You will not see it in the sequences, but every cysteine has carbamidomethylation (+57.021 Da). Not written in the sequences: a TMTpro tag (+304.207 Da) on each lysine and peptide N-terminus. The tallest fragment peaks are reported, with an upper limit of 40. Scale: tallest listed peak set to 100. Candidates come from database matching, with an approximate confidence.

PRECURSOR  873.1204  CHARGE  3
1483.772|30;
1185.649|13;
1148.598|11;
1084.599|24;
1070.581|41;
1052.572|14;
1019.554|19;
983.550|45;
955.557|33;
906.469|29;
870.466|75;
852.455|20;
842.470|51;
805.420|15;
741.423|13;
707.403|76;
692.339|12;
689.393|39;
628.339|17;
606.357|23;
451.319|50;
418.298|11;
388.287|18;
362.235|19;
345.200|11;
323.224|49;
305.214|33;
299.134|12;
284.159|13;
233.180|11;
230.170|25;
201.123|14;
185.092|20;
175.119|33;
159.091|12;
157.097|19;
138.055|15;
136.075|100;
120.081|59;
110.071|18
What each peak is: imm F (120.081) | imm Y (136.075) | int. SP-CO (157.097) | y1 (175.119) | int. SP (185.092) | int. IS (201.123) | int. PSN (299.134) | tag ion (305.214) | b1 (362.235) | b3 (606.357) | y5-CH4SO (628.339) | b4-H2O (689.393) | y5 (692.339) | b4 (707.403) | y6-CH4SO (741.423) | y6 (805.420) | a5 (842.470) | b5-H2O (852.455) | b5 (870.466) | y7 (906.469) | a6 (955.557) | b6 (983.550) | y8 (1019.554) | b7-H2O (1052.572) | b7 (1070.581) | y9-CH4SO (1084.599) | y9 (1148.598) | y10-CH4SO (1185.649) | y13-CH4SO (1483.772)
Peptide call: GPFTYISPSNTELTLM[Oxidation]IQER (almost certain, 99%)
Monoisotopic mass: 2616.3430 Da | Precursor mass error: -1.4 ppm | Explained intensity: 80% | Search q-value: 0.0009 | Source protein: Adhesion G protein-coupled receptor E5 (ADGRE5, P48960) | Protein's organism: Homo sapiens

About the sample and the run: Biological source: Homo sapiens. The proteins were cleaved with trypsin. Acquisition: HCD on Orbitrap Exploris 480.